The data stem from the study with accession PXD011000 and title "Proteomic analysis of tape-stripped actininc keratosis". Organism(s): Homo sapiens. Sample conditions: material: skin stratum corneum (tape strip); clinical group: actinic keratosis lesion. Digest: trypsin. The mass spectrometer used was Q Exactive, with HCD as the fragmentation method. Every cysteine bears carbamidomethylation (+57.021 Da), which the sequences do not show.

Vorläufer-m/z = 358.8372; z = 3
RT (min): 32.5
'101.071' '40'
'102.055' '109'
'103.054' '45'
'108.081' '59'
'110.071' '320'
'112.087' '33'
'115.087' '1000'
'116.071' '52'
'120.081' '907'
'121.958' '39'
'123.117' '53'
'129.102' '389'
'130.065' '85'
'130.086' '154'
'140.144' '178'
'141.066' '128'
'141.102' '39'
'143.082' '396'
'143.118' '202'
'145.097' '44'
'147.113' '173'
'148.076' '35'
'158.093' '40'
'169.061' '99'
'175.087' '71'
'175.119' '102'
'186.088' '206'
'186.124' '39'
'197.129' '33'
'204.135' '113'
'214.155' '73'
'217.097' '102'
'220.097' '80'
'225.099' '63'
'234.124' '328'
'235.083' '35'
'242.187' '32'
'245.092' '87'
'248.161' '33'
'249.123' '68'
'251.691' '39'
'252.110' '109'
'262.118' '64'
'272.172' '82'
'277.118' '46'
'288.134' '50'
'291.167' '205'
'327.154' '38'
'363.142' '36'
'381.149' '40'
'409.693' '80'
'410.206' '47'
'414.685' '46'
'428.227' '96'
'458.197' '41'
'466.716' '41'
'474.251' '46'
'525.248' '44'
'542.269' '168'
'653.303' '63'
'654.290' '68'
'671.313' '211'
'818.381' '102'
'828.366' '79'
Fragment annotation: 147.11 (y1 +K) | 204.14 (y2 +G) | 291.17 (y3 +S) | 428.23 (y4 +H) | 542.27 (y5 +N) | 671.31 (y6 +E) | 818.38 (y7 +F) | 409.69 (y7^2) | 466.72 (y8^2 +N) | 143.08 (b2 +AA) | 129.10 (y1-H2O) | 130.09 (y1-NH3) | 186.12 (y2-H2O) | 525.25 (y5-NH3) | 653.30 (y6-H2O) | 654.29 (y6-NH3) | 327.15 (y6-H2O^2) | 115.09 (a2) | 158.09 (internal-AN-CO) | 186.09 (internal-AN) | 225.10 (internal-HS) | 234.12 (internal-NF-CO) | 249.12 (internal-FE-CO) | 252.11 (internal-NH) | 262.12 (internal-NF) | 277.12 (internal-FE) | 363.14 (internal-ENH-H2O) | 381.15 (internal-ENH) | 102.06 (E immonium) | 110.07 (H immonium) | 120.08 (F immonium)
Plausible peptides: {"AANFENHSGK": 0.99}
Calculated mass: 1073.4890 Da
Precursor error: +0.7 ppm
Share of listed intensity explained: 72%
Bond coverage: 8 of 9
Precursor neutral mass: 1073.490 Da
Residues the ladder does not order: none